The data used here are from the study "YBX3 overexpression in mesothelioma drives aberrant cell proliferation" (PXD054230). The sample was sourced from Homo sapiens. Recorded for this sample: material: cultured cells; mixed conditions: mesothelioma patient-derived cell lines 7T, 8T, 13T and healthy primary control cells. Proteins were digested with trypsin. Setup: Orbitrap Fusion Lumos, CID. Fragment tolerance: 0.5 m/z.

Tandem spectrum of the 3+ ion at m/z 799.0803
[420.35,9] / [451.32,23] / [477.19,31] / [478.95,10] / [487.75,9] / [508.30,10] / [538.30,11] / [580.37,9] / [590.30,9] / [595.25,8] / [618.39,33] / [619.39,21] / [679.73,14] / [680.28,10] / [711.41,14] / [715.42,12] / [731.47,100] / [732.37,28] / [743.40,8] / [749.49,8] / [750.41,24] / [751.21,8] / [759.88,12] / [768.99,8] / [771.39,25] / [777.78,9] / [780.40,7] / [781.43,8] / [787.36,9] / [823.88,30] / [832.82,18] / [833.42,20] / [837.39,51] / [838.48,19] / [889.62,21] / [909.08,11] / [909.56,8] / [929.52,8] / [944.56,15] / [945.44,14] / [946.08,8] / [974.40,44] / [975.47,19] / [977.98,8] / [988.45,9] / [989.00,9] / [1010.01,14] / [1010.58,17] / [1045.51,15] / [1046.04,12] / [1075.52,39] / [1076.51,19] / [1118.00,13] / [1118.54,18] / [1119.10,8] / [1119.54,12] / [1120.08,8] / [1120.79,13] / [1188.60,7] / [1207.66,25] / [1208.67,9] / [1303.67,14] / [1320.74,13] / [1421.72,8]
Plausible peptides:
- (+304.21)-DVVLPTYDITHSMLEAMR (very strong, 99%)
Calculated monoisotopic mass: 2394.2248 Da
Mass error: -2.4 ppm
Share of listed intensity explained: 56%
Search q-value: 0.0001
Protein: Protein O-glucosyltransferase 3 (POGLUT3, Q7Z4H8)
Location: 270-287
Precursor neutral mass: 2394.219 Da
Stretches of unproven order: P5-T6, M13-E15, M17-R18
Explained peaks:
ion	m/z
b1	420.35
y8^2	487.75
y9^2	538.30
a3	590.30
b3	618.39
b10^2	711.41
b4	731.47
y6	750.41
b11^2	780.40
b12^2 or y14-18^2	823.88
y14^2	832.82
y7	837.39
y7 isotope	838.48
y15^2	889.62
b6	929.52
y8	974.40
y8 isotope	975.47
y17^2	988.45
b15^2	1010.01
b16^2	1045.51
y9	1075.52
y9 isotope	1076.51
y10	1188.60
b8	1207.66
b8 isotope	1208.67
y11	1303.67
b9	1320.74
b10	1421.72